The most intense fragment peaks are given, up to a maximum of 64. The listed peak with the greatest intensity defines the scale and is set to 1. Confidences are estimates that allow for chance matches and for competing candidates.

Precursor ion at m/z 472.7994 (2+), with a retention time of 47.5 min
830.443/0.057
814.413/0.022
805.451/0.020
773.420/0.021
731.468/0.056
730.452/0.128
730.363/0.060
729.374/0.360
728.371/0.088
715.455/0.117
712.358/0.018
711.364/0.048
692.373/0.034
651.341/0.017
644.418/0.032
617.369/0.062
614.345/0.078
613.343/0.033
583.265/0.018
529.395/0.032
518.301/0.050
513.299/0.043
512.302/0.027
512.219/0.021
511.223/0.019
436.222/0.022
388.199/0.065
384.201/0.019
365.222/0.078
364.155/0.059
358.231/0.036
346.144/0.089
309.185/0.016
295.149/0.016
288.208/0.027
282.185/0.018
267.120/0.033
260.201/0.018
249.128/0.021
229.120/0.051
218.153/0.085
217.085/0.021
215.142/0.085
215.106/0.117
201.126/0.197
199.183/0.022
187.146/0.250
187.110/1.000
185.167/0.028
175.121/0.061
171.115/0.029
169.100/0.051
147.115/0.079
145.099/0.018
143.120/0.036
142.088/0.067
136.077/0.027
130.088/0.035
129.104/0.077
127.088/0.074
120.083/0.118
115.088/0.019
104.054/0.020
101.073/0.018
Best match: TILVTEIR
Match confidence: 0.90
Also possible: none
Monoisotopic mass: 943.5702 Da
Explained intensity: 15%
Bond coverage: 5 of 7
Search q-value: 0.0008
Protein match: Foldase protein PrsA (prsA, A0AAW9K2S6)
Location: 245-252
Species: Carnobacterium maltaromaticum
Precursor neutral mass: 943.584 Da
Residues the ladder does not order: T1-I2, T5-E6
Fragment ions:
830.443/0.057 unknown
814.413/0.022 unknown
805.451/0.020 unknown
773.420/0.021 unknown
731.468/0.056 unknown
730.452/0.128 y6+
730.363/0.060 unknown
729.374/0.360 unknown
728.371/0.088 unknown
715.455/0.117 unknown
712.358/0.018 unknown
711.364/0.048 unknown
692.373/0.034 unknown
651.341/0.017 unknown
644.418/0.032 unknown
617.369/0.062 y5+
614.345/0.078 unknown
613.343/0.033 unknown
583.265/0.018 unknown
529.395/0.032 unknown
518.301/0.050 y4+
513.299/0.043 unknown
512.302/0.027 unknown
512.219/0.021 unknown
511.223/0.019 unknown
436.222/0.022 unknown
388.199/0.065 unknown
384.201/0.019 unknown
365.222/0.078 unknown
364.155/0.059 unknown
358.231/0.036 unknown
346.144/0.089 unknown
309.185/0.016 y5++
295.149/0.016 unknown
288.208/0.027 y2+
282.185/0.018 unknown
267.120/0.033 unknown
260.201/0.018 unknown
249.128/0.021 unknown
229.120/0.051 unknown
218.153/0.085 unknown
217.085/0.021 unknown
215.142/0.085 b2+
215.106/0.117 unknown
201.126/0.197 unknown
199.183/0.022 unknown
187.146/0.250 a2+
187.110/1.000 unknown
185.167/0.028 unknown
175.121/0.061 y1+
171.115/0.029 unknown
169.100/0.051 unknown
147.115/0.079 unknown
145.099/0.018 unknown
143.120/0.036 unknown
142.088/0.067 unknown
136.077/0.027 unknown
130.088/0.035 unknown
129.104/0.077 unknown
127.088/0.074 unknown
120.083/0.118 unknown
115.088/0.019 unknown
104.054/0.020 unknown
101.073/0.018 unknown

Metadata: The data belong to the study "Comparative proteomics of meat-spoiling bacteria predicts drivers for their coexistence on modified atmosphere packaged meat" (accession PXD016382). Recorded for this sample: material: bacterial cells; medium: meat simulation medium; time: exponential growth phase. Peptides were produced with trypsin as the protease. These are HCD spectra acquired on Q Exactive HF-X.